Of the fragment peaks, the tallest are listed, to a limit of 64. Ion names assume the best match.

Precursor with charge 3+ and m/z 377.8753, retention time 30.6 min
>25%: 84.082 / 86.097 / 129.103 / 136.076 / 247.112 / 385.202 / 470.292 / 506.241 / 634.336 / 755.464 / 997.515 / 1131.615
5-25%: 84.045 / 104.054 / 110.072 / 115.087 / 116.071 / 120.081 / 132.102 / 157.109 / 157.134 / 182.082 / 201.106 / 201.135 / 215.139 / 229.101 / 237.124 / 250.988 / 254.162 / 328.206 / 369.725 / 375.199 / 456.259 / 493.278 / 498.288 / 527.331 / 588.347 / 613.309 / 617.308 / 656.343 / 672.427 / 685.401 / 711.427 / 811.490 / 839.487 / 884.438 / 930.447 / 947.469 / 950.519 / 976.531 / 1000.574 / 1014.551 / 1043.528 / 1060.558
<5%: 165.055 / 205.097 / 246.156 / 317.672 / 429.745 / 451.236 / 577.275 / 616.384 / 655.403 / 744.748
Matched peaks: 84.05: E-H2O immonium, 84.08: K-NH3 immonium, 86.10: L/I immonium, 104.05: M immonium, 254.16: b2, 317.67: y5 2+, 385.20: b3, 470.29: a4, 498.29: b4, 506.24: y4, 617.31: y5-NH3, 634.34: y5, 1131.62: prec
Hits: {"RPMIKEARM": "99%"}
PTMs: none | Chemical formula: C47H86N16O12S2 | Backbone bonds with an ion: 4 of 8 | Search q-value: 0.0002 | Protein match: Protein ABHD18 (ABHD18, Q0P651) | Organism: Homo sapiens | Measured neutral mass: 1130.604 Da | Residues whose order the peaks leave open: R1-P2, E6-M9

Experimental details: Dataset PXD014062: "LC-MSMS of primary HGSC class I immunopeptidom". Material from Homo sapiens was analysed. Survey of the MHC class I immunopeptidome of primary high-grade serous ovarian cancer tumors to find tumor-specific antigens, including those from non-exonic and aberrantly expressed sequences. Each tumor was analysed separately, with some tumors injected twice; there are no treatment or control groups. Sample details: material: ovarian tumor tissue; clinical group: high-grade serous ovarian carcinoma; extract: MHC class I immunoprecipitated peptides (W6/32). These are peptides measured without any protease digest. Data acquired on Q Exactive HF.